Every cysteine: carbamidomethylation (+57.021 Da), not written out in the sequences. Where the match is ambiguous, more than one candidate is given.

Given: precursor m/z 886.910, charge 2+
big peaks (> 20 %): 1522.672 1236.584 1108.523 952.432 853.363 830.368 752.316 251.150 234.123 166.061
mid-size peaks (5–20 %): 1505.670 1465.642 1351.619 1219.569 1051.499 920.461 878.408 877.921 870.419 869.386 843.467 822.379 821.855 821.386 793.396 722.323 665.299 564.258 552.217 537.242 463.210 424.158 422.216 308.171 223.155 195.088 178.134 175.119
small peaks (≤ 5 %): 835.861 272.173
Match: IHGNDQGVVTGMTCQR, probability 0.99
Modifications: only the fixed ones
Bonds covered: 13 of 15
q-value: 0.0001
Observed mass: 1771.805 Da
Fragment ions:
| m/z | ion |
|---|---|
| 175.119 | y1+ |
| 195.088 | int(HG) |
| 223.155 | a2+ |
| 251.150 | b2+ |
| 308.171 | b3+ |
| 422.216 | b4+ |
| 424.158 | int(HGND) |
| 463.210 | y3+ |
| 537.242 | b5+ |
| 564.258 | y4+ |
| 665.299 | b6+ |
| 722.323 | b7+ |
| 752.316 | y6+ |
| 793.396 | a8+ |
| 821.386 | b8+ |
| 821.855 | y15-NH3++ |
| 830.368 | y15++ |
| 853.363 | y7+ |
| 878.408 | parent-NH3++ |
| 920.461 | b9+ |
| 952.432 | y8+ |
| 1051.499 | y9+ |
| 1108.523 | y10+ |
| 1219.569 | y11-NH3+ |
| 1236.584 | y11+ |
| 1351.619 | y12+ |
| 1465.642 | y13+ |
| 1522.672 | y14+ |

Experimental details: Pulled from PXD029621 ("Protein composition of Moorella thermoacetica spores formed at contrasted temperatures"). The sample analysed here came from Moorella thermoacetica ATCC 39073. Recorded for this sample: strain: ATCC 39073; material: spores; treatment: sporulation at 55 °C; medium: meat liver agar; extract: total spore protein extract. Digestion enzyme: trypsin. Peptides were fragmented with HCD and the spectra were recorded on Exactive Plus.